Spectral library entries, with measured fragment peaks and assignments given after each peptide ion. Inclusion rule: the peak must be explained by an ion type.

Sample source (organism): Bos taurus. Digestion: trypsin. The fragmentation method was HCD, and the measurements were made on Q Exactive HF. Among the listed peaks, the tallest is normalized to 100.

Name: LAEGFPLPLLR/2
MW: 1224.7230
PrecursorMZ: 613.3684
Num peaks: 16
120.081 13 Imm-F
157.134 23 a2
175.119 10 y1
185.128 24 b2
199.181 19 int. LL-CO
201.087 6 int. AE
227.175 13 int. LL
258.110 7 int. AEG
371.190 6 b4
481.314 7 y4-NH3
498.340 16 y4
708.474 100 y6
855.546 6 y7
912.562 21 y8
1041.605 20 y9
1112.650 7 y10
Conf.: near certain, 99%